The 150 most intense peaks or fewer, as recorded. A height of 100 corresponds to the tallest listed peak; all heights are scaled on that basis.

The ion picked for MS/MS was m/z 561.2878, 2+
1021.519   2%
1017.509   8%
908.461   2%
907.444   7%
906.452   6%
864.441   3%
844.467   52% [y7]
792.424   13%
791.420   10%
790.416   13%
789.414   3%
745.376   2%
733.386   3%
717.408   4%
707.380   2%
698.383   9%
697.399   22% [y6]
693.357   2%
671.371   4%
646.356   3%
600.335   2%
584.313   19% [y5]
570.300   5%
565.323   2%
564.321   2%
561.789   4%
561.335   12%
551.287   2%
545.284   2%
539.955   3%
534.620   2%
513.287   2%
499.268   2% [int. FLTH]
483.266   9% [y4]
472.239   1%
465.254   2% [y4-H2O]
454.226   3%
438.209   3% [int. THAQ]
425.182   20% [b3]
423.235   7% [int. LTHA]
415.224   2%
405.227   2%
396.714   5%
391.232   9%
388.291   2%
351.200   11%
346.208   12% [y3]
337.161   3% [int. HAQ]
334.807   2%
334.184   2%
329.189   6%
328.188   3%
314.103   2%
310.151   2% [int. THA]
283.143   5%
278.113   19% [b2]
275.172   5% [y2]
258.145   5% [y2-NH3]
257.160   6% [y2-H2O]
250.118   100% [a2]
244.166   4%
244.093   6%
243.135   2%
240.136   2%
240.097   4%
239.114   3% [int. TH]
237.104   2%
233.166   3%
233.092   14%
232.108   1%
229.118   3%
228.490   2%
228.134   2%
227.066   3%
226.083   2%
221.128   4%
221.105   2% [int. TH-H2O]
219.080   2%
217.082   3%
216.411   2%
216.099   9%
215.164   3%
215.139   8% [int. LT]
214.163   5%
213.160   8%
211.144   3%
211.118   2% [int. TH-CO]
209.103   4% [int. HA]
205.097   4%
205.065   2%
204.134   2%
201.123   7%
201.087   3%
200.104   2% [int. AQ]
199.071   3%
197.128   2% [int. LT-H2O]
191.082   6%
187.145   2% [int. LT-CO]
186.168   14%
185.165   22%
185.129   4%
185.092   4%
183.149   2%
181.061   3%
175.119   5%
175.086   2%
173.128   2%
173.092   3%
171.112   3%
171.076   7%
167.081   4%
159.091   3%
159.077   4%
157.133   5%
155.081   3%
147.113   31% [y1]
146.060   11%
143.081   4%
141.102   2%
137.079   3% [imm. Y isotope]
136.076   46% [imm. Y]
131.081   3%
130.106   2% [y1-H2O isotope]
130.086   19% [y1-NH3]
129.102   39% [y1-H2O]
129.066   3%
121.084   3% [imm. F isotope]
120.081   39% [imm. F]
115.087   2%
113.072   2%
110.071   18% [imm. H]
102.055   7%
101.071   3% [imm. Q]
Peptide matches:
1. NYFLTHAQK, probability 99%
Precursor error: -4.9 ppm
Intensity explained: 55%
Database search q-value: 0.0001
Source protein: calpain-2 (capn2a, Q5BLH5)
Protein positions: 449-457
Taxon: Danio rerio
Neutral mass: 1120.561 Da

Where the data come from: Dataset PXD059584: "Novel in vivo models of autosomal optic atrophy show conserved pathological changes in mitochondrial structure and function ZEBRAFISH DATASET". Origin (species): Danio rerio. Experimental condition: material: larval heads. Protease for the digest: trypsin. The peptides were measured on Q Exactive. The software merged each recognised isotope cluster into one peak at charge 1.